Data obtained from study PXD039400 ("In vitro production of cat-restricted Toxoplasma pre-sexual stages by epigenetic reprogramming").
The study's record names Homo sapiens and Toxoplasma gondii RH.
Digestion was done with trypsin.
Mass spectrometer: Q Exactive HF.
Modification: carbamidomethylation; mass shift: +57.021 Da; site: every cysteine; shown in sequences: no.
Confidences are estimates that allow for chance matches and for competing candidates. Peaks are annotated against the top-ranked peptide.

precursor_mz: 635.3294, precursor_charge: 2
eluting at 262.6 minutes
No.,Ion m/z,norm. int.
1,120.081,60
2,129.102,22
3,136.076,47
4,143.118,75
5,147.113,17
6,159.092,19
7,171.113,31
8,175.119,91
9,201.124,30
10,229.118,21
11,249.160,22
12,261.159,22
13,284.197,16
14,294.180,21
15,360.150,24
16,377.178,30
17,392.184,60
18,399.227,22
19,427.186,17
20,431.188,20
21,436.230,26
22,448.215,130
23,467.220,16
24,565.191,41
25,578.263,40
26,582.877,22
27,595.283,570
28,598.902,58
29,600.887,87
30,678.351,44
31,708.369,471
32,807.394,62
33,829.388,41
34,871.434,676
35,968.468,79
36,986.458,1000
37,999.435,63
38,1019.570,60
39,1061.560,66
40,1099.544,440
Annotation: 175.119 -> y1; 377.178 -> y3; 448.215 -> y4; 595.283 -> y5; 708.369 -> y6; 871.434 -> y7; 986.458 -> y8; 1099.544 -> y9; 171.113 -> b2; 284.197 -> b3; 399.227 -> b4; 360.150 -> y3-NH3; 431.188 -> y4-NH3; 578.263 -> y5-NH3; 143.118 -> a2; 201.124 -> internal-LD-CO; 229.118 -> internal-LD; 261.159 -> internal-LF; 392.184 -> internal-LDY; 120.081 -> immonium F; 136.076 -> immonium Y
First choice: GILDYLFASDR
Match confidence: 99%
Calculated mass: 1268.6401 Da
Mass error: +3.3 ppm
Backbone bonds with an ion: 8 of 10
Source protein: ATPase, AAA family protein (BN1205_046770, V4ZGI0)
Position in protein: 416-426
Protein's organism: Toxoplasma gondii
Measured neutral mass: 1268.644 Da